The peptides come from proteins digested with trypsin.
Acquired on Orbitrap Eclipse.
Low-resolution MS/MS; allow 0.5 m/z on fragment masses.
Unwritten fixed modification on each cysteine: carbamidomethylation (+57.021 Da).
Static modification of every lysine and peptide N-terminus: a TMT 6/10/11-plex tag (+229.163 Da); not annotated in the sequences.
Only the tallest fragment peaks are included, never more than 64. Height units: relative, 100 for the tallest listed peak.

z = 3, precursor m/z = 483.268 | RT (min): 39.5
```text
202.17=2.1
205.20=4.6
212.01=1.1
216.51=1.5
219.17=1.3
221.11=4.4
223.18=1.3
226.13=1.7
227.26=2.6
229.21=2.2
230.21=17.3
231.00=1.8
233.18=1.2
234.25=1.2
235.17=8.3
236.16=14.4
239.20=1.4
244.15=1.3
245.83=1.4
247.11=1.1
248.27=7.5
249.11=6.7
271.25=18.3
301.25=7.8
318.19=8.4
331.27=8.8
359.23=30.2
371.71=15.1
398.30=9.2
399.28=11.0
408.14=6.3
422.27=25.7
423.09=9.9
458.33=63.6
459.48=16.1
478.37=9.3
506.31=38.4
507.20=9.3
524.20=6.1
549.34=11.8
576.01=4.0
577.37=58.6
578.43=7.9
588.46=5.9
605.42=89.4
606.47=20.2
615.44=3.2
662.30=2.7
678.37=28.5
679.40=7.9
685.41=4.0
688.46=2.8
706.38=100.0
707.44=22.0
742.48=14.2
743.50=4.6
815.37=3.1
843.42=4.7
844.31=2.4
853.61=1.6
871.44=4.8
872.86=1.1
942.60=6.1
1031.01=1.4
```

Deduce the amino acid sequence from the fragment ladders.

The precursor ion at m/z 483.268 carries charge 3+, so its neutral mass is 1446.782 Da.

The y series goes from the C-terminus, and its starting value is water plus a proton (19.018):
y? 458.33: +439.31 = residues not identified by this step
y? 605.42: +147.09 = F
y? 742.48: +137.06 = H
y? 871.44: +128.96 = E
y? 942.60: +71.16 = A
Remaining mass between the last y ion and MH+: 505.19 = a gap that could be E + F, or E + M(+15.99), or L/I + Y, after taking off the terminal +229.16

Series: b; read from: N-terminus; start: a proton (1.007):
b1 359.23: +358.22 = E with the terminal +229.16
b2 506.31: +147.08 = F
b3 577.37: +71.06 = A
b4 706.38: +129.01 = E
b5 843.42: +137.04 = H

These steps get as far as EFAEHF[439.31], leaving the gaps open.

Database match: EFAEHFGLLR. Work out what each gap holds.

GLLR accounts for the 439.31 gap (calc. 439.291).
Whole peptide: calculated 1446.782 Da, measured 1446.782.

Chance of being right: 99%
Assignments:
ion	m/z
y2-NH3	271.25
a1	331.27
b1	359.23
y6++	371.71
b5++	422.27
y4	458.33
y4 isotope	459.48
a2	478.37
b2	506.31
b2 isotope	507.20
b7++	524.20
a3	549.34
b3	577.37
b3 isotope	578.43
y5	605.42
y5 isotope	606.47
a4	678.37
b4-H2O	688.46
b4	706.38
b4 isotope	707.44
y6	742.48
y6 isotope	743.50
b5	843.42
b5 isotope	844.31
y7	871.44
y8	942.60